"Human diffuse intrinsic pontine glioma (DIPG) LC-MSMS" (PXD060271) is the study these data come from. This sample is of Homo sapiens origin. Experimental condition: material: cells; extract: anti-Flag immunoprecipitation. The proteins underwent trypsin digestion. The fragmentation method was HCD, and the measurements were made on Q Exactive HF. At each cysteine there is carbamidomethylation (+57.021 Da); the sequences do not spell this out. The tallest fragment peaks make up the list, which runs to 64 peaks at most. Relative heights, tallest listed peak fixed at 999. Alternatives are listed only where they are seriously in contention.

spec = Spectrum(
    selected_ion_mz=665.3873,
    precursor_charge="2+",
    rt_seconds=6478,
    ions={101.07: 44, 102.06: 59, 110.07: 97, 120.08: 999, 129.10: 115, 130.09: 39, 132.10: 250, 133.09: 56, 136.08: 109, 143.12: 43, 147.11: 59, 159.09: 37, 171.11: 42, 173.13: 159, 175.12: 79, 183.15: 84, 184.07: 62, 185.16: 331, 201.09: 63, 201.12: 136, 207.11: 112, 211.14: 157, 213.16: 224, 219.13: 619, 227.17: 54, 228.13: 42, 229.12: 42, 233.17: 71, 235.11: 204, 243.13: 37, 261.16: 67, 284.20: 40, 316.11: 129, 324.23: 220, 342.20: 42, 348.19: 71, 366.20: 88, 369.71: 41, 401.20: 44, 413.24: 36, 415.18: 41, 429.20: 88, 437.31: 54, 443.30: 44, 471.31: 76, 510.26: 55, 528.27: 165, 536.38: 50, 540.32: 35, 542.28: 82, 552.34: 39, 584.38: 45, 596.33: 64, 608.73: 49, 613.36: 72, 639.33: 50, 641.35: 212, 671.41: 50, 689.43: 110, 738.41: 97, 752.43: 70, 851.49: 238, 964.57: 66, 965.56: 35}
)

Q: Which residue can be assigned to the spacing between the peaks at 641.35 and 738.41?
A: Spacing 97.06 -> proline (P), residue mass 97.05.

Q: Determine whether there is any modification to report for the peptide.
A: No reportable modification.

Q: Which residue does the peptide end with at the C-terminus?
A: Leucine or isoleucine (L/I)

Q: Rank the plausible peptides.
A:
- LVAEDIPLLFSL	0.99

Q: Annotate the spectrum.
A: y1 +L 132.10 | y2 +S 219.13 | y3 +F 366.20 | y6 +PLL 689.43 | b2 +LV 213.16 | b3 +A 284.20 | b4 +E 413.24 | b5 +D 528.27 | b6 +I 641.35 | b7 +P 738.41 | b8 +L 851.49 | b9 +L 964.57 | y2-H2O 201.12 | y3-H2O 348.19 | y6-H2O 671.41 | b5-H2O 510.26 | a2 185.16 | a6 613.36 | int. VA-CO 143.12 | int. VA 171.11 | int. IP-CO 183.15 | int. AE 201.09 | int. FS-CO 207.11 | int. IP 211.14 | int. LL 227.17 | int. DI 229.12 | int. LF-CO 233.17 | int. FS 235.11 | int. LF 261.16 | int. AED 316.11 | int. IPL 324.23 | int. VAED 415.18 | int. AEDI 429.20 | int. IPLL 437.31 | imm E 102.06 | imm F 120.08

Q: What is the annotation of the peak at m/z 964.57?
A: m/z 964.57 = b9; the first 9 residues (LVAEDIPLL), charge 1+.

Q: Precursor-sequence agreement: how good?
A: The deviation from the calculated m/z of 665.3869 is +0.7 ppm.

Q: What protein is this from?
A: Cytoplasmic dynein 1 heavy chain 1 (DYNC1H1, Q14204), residues 2149 to 2160.